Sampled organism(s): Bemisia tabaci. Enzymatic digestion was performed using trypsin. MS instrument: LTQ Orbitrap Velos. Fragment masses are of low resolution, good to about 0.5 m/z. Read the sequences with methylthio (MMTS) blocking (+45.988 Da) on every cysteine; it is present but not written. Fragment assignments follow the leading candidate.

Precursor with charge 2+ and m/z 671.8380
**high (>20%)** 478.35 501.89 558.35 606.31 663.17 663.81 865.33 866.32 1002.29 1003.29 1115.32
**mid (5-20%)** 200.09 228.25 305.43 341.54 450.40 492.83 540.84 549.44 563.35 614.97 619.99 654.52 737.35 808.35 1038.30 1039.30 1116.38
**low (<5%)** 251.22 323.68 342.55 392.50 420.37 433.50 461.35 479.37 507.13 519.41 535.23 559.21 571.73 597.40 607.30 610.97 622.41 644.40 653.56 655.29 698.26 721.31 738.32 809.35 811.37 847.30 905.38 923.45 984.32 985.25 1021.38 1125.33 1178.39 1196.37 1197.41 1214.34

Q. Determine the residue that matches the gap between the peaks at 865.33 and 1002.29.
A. Subtraction gives 136.96, which matches the residue mass of histidine (H) (137.06).

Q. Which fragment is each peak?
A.
mz,ion
305.43,y3 +SAK
420.37,y4 +D
519.41,y5 +V
606.31,y6 +S
721.31,y7 +D
808.35,y8 +S
865.33,y9 +G
1002.29,y10 +H
501.89,y10^2+
1115.32,y11 +I
558.35,y11^2+
614.97,y12^2+ +I
228.25,b2 +NI
478.35,b4 +IH
535.23,b5 +G
622.41,b6 +S
737.35,b7 +D
923.45,b9 +SV
1038.30,b10 +D
1125.33,b11 +S
1196.37,b12 +A
847.30,y9-H2O
984.32,y10-H2O
461.35,b4-NH3
905.38,b9-H2O
1021.38,b10-NH3
1178.39,b12-H2O
450.40,a4
663.17,parent-H2O^2+
663.81,parent-NH3^2+
479.37,b4 13C
607.30,y6 13C
738.32,b7 13C
809.35,y8 13C
866.32,y9 13C
985.25,y10-H2O 13C
1003.29,y10 13C
1039.30,b10 13C
1116.38,y11 13C
1197.41,b12 13C

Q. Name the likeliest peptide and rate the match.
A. NIIHGSDSVDSAK
Estimated confidence: highly likely, 90%

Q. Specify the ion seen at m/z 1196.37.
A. The m/z 1196.37 peak is b12, meaning the first 12 residues (NIIHGSDSVDSA), charge 1+.